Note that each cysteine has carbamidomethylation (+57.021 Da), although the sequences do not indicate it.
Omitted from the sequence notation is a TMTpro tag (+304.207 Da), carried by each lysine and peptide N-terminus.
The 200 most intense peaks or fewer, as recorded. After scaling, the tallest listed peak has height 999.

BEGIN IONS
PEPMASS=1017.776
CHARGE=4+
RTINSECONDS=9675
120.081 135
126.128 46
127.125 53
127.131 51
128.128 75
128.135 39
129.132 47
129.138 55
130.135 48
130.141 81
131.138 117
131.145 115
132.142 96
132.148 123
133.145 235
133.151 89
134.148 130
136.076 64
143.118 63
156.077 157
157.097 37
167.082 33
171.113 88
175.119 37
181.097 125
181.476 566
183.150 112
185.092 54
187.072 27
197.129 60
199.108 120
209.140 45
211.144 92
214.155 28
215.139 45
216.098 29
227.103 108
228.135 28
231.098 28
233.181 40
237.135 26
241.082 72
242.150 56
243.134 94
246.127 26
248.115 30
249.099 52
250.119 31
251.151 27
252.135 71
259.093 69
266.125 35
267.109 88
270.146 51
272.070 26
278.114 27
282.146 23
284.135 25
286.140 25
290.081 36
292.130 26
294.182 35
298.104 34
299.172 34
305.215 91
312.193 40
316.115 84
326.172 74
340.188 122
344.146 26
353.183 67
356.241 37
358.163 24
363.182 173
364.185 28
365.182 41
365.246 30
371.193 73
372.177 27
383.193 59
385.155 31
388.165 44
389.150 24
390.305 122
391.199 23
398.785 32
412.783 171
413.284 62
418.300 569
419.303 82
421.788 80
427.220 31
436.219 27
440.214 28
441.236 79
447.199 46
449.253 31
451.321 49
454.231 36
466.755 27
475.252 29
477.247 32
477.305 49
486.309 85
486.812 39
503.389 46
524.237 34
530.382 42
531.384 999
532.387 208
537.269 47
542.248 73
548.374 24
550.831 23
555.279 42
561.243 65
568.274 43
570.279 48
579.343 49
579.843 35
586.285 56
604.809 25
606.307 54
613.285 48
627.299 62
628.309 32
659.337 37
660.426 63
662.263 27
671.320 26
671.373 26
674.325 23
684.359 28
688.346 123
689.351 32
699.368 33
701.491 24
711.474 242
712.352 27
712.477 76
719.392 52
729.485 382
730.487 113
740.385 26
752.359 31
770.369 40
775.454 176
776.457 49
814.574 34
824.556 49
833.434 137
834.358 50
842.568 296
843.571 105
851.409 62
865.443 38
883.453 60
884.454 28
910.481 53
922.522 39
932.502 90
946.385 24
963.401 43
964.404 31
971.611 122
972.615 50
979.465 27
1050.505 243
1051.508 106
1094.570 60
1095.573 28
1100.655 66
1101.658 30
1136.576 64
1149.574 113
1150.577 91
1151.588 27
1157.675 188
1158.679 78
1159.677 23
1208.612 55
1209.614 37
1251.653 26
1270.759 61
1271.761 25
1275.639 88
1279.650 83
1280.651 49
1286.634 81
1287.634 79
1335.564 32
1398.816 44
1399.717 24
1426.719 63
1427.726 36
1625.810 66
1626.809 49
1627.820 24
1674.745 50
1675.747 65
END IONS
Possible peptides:
1. IIPTLEEGLQLPSPTATSQLPLESDAVECLNYQH | 90%
Modifications: only the fixed ones
Chemical formula: C173[13C]7H288N42[15N]2O60S
Explained intensity: 52%
Cleavages seen: 18 of 33
Cleavage: one end was not made by the enzyme
Ion assignments: reporter = 126.128 | reporter = 127.125 | reporter = 127.131 | reporter = 128.128 | reporter = 128.135 | reporter = 129.132 | reporter = 129.138 | reporter = 130.135 | reporter = 130.141 | reporter = 131.138 | reporter = 131.145 | reporter = 132.142 | reporter = 132.148 | reporter = 133.145 | reporter = 133.151 | reporter = 134.148 | imm Y = 136.076 | y(1) = 156.077 | internal-PTA-H2O = 252.135 | y(2)-H2O = 266.125 | y(2)-NH3 = 267.109 | internal-PTA = 270.146 | internal-PSP = 282.146 | y(2) = 284.135 | internal-SPT = 286.140 | internal-IPT-H2O = 294.182 | internal-EEG-H2O = 298.104 | internal-GLQ = 299.172 | intact tag = 305.215 | internal-IPT = 312.193 | internal-EEG = 316.115 | internal-PLE = 340.188 | internal-PTAT = 371.193 | internal-LEE = 372.177 | internal-PSPT = 383.193 | internal-CLN = 388.165 | internal-VEC = 389.150 | a(1) = 390.305 | internal-LNY = 391.199 | b(1) = 418.300 | b(1) M+1 = 419.303 | internal-PLES = 427.220 | internal-PTLE = 441.236 | y(3) = 447.199 | internal-PSPTA = 454.231 | a(2) = 503.389 | b(2) = 531.384 | b(2) M+1 = 532.387 | internal-PLESD = 542.248 | internal-PSPTAT = 555.279 | y(4) = 561.243 | internal-PTLEE = 570.279 | internal-PTATSQ = 586.285 | internal-PLESDA = 613.285 | internal-PTLEEG = 627.299 | y(5) = 674.325 | a(4) = 701.491 | b(4)-H2O = 711.474 | b(4)-H2O M+1 = 712.477 | b(4) = 729.485 | b(4) M+1 = 730.487 | a(5) = 814.574 | b(5)-H2O = 824.556 | y(6) = 834.358 | b(5) = 842.568 | b(5) M+1 = 843.571 | y(7) = 963.401 | y(7) M+1 = 964.404 | b(6) = 971.611 | b(6) M+1 = 972.615 | b(7) = 1100.655 | b(7) M+1 = 1101.658 | b(8) = 1157.675 | b(8) M+1 = 1158.679 | b(8) M+2 = 1159.677 | b(9) = 1270.759 | b(9) M+1 = 1271.761 | y(11) = 1335.564 | b(10) = 1398.816 | y(14) = 1674.745 | y(14) M+1 = 1675.747

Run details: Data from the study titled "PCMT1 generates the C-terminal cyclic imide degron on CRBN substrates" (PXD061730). The study covers Homo sapiens and Mus musculus. Protease: trypsin. Instrument = Orbitrap Eclipse; fragmentation = HCD.